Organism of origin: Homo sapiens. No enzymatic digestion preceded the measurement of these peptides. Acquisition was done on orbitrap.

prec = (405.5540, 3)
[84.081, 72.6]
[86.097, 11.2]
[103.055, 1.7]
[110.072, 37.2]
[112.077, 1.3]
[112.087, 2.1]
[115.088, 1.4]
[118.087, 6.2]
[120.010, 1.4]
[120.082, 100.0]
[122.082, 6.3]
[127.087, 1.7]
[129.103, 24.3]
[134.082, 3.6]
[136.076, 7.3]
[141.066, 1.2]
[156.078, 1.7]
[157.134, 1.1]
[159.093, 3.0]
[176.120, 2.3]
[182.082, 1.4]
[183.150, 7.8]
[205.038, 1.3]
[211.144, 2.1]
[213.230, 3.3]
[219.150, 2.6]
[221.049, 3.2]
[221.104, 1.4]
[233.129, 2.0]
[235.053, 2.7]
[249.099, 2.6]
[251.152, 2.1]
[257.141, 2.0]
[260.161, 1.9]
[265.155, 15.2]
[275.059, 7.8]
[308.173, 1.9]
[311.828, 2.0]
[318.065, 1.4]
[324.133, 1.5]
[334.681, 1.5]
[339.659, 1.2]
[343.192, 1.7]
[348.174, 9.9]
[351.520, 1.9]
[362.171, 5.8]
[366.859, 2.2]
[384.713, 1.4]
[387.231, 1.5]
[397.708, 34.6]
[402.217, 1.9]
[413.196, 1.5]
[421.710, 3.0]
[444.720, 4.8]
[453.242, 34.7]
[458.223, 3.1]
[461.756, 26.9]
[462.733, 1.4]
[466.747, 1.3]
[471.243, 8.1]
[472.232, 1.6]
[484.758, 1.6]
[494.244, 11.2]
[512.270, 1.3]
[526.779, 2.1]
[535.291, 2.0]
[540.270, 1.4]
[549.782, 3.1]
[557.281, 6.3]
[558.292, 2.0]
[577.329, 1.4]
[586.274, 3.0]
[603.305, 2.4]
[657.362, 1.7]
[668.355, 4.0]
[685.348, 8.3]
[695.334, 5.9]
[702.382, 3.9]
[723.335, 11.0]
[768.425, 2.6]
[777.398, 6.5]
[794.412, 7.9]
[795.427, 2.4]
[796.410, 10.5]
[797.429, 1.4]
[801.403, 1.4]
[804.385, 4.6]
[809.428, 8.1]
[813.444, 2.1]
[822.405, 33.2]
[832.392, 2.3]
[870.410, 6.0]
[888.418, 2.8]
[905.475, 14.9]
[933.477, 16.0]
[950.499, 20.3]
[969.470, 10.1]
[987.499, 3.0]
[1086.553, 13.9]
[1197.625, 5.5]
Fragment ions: 84.08 is Imm-K-17; 110.07 is Imm-H; 112.09 is Imm-R-17; 118.09 is y(1); 120.08 is Imm-F; 159.09 is Imm-W; 211.14 is b(2)-17; 265.16 is y(2); 334.68 is b(5)-17^2; 343.19 is b(5)^2; 402.22 is y(3); 413.20 is internal-QHF; 466.75 is b(7)-18^2; 494.24 is y(7)^2; 557.28 is internal-VWRD; 586.27 is internal-WRDQ; 668.36 is b(5)-17; 795.43 is b(6)-18; 796.41 is b(6)-17; 801.40 is y(6); 813.44 is b(6); 933.48 is b(7)-17; 950.50 is b(7); 969.47 is y(7)-18; 987.50 is y(7); 1086.55 is y(8)
Top hit: KVWRDQHFV, very high, 99%
Mods: none; Theoretical neutral mass: 1213.6356 Da; Precursor error: +3.7 ppm; Intensity explained: 47%; Cleavages seen: 7 of 8; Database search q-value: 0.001; Protein: Transferrin receptor protein 1 (TFRC, P02786); Location: 180-188; Residues whose order the peaks leave open: R4-D5